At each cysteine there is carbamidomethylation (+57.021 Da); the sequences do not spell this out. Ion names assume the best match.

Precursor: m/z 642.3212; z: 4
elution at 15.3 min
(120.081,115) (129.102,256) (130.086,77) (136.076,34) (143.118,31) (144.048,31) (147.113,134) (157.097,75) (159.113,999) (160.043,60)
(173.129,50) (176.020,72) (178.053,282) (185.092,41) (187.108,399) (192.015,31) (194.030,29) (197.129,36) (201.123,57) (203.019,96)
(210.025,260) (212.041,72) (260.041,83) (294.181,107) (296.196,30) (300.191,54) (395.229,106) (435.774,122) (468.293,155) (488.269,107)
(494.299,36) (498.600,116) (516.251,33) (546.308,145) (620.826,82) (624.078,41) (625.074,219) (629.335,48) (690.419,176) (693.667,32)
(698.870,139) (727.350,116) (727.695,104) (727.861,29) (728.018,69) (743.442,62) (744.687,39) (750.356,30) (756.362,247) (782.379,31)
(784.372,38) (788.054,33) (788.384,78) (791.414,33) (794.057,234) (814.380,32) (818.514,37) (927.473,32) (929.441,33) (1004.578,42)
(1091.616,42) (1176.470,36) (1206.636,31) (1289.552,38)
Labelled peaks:
147.113 y1 +K
294.181 y2 +F
395.229 y3 +T
494.299 y4 +V
690.419 y6 +PV
818.514 y7 +K
1004.578 y9 +GE
1091.616 y10 +S
546.308 y10++
1206.636 y11 +D
727.350 y13++ +SC
784.372 y14++ +N
693.667 y19+++
756.362 y21+++ +ST
794.057 y22+++ +L
187.108 b2 +SV
300.191 b3 +L
488.269 b5 +ST
129.102 y1-H2O
130.086 y1-NH3
159.113 a2
157.097 internal PS-CO
173.129 internal LS-CO
185.092 internal PS
197.129 internal PV
201.123 internal LS
296.196 internal PVV
120.081 immonium F
Peptide: SVLSTGRNPSNSCDSGEKPVVTFK (prob. 99%)
Calculated mass: 2565.2493 Da
Error: +2.5 ppm
Share of listed intensity explained: 58%
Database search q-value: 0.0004
Protein: Nonsense-mediated mRNA decay factor SMG7 (Smg7, Q5RJH6)
Location: 524-547
Neutral mass: 2565.256 Da

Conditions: The sample under study is from Mus musculus. Conditions of this sample: material: testis lysate; treatment: immunoprecipitation with anti-SMG7. The proteins were cleaved with trypsin. Peptides were fragmented with HCD and the spectra were recorded on LTQ Orbitrap Elite.